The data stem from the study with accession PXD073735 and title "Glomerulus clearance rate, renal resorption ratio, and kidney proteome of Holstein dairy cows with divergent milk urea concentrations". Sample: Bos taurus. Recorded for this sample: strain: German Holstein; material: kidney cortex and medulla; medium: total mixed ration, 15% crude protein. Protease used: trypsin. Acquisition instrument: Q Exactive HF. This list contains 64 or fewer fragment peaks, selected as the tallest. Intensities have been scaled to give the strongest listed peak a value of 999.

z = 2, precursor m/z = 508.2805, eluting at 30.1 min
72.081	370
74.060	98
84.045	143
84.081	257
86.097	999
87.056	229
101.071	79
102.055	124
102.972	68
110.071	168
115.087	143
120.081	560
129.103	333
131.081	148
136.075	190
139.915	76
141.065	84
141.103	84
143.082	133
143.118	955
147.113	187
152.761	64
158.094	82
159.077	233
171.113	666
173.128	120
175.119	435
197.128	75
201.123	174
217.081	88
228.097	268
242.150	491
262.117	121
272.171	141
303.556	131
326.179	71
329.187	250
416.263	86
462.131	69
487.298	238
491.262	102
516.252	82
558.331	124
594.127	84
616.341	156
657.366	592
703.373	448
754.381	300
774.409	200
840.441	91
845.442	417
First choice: GIAASEALQR
Estimated probability: 99%
PTMs: none
Molecular formula: C42H74N14O15
Monoisotopic mass: 1014.5458 Da
Precursor mass error: +0.6 ppm
From protein: NLR family member X1 (NLRX1, A7MB19)
Precursor neutral mass: 1014.546 Da
Assignments:
- 86.097: Imm-L/I
- 143.118: a(2)
- 171.113: b(2)
- 242.150: b(3)
- 703.373: y(6)
- 175.119: y(1)
- 845.442: y(8)
- 487.298: y(4)
- 159.077: int AS
- 774.409: y(7)
- 616.341: y(5)
- 131.081: int AS-CO
- 115.087: int AA-CO
- 84.045: Imm-E-H2O
- 143.082: int AA
- 102.055: Imm-E
- 217.081: int SE
- 416.263: y(3)
- 141.065: int AS-H2O
- 158.094: y(1)-NH3
- 101.071: Imm-Q